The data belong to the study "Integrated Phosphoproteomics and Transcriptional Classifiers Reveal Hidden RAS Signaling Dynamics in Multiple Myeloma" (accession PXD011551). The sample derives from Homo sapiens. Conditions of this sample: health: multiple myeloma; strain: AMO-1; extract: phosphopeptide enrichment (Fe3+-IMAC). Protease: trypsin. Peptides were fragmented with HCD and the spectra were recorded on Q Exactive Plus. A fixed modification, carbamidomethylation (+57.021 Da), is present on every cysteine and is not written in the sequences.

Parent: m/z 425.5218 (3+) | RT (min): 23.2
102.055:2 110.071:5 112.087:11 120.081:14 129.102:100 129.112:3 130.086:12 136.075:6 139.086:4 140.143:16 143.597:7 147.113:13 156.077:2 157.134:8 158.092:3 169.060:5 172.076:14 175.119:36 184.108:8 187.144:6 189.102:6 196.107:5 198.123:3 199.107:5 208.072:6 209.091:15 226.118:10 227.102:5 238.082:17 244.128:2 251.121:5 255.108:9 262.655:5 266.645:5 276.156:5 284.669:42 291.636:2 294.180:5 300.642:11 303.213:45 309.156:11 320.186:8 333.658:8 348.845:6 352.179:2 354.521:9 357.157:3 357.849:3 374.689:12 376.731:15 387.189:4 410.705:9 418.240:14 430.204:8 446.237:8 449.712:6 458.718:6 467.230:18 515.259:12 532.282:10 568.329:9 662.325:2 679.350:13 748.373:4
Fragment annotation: y1 +R (175.119), y2 +K (303.213), y3 +D (418.240), y4 +N (532.282), y4²⁺ (266.645), y5 +F (679.350), b2 +DK (244.128), y1-NH3 (158.092), y2-NH3²⁺ (143.597), y4-NH3 (515.259), y5-NH3 (662.325), y6-H3PO4 (748.373), y6-H3PO4²⁺ (374.689), y8-H3PO4²⁺ (467.230), b2-H2O (226.118), b2-NH3 (227.102), imm(R-NH3) (112.087), imm(F) (120.081), imm(R) (129.112)
Putative peptide: DKGQS(ph)FNDKR, 0.99
Modified residues: phosphorylation on S5
Elemental formula: C49H80N17O21P
Explained intensity: 33%
Precursor neutral mass: 1273.544 Da
Order not shown by the fragments: D1-K2, G3-S5